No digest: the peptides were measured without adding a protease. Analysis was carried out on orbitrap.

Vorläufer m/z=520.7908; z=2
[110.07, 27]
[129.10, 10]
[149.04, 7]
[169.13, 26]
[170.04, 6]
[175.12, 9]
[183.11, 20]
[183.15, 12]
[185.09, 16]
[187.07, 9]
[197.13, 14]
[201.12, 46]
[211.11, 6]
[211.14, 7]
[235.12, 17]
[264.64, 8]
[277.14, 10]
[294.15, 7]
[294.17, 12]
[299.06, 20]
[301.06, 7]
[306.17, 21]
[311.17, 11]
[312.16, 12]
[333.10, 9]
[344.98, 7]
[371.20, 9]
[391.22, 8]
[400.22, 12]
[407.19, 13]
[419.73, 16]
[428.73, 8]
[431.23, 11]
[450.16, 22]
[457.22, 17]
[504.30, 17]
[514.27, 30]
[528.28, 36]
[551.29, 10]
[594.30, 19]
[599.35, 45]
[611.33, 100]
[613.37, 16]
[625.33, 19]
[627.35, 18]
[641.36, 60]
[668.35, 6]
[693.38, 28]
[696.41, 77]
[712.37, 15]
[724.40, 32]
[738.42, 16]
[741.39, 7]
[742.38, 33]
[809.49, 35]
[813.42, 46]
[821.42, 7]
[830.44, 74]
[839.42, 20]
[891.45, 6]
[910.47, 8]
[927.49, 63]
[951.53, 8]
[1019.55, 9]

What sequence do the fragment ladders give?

Precursor: m/z 520.7908; charge: 2+; neutral mass: 1039.567 Da.

y ladder from the C-terminus, baseline water + proton = 19.018:
y 400.22: +381.20 = an unresolved gap
y 693.38: +293.16 = a gap consistent with H + R
y 830.44: +137.06 = H
y 927.49: +97.05 = P
Last y -> MH+ (whole peptide): 113.08 = L/I

b series, read from the N-terminus, beginning at a proton (1.007):
b2 211.14: +210.13 = a gap consistent with L/I + P
b4 504.30: +293.16 = a gap consistent with H + R
b5 641.36: +137.06 = H
b6 738.42: +97.06 = P
b8 951.53: +213.11 = a gap consistent with G + R, or N + V
Subtracting water and the last b ion from MH+: 71.03 = A

Across the two ladders, b 504.30 to the complement of y 693.38: 156.10 = R

These steps get as far as LPHRHP{213.11}A, leaving the gaps open. L is written for L/I.

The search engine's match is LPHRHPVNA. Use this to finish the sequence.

- VN: calculated 213.111, observed 213.11
Calculated mass 1039.568 Da; observed 1039.567 Da.

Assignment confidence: 99%
Matched peaks:
830.44: y(7)
927.49: y(8)
641.36: b(5)
528.28: internal-PHRH
724.40: internal-PHRHPV
693.38: y(6)
110.07: H immonium
625.33: internal-PHRHP
504.30: b(4)
613.37: a(5)
738.42: b(6)
400.22: y(4)
183.15: a(2)
431.23: internal-HRH
311.17: internal-PVN
187.07: y(2)-NH3
910.47: y(8)-NH3
951.53: b(8)
391.22: internal-PHR
211.14: b(2)
Probably co-isolated: EVTTPPNQR (2+, m/z 521.27): y(1) 175.12, y(4) 514.27, y(5) 611.33, y(6) 712.37, y(7) 813.42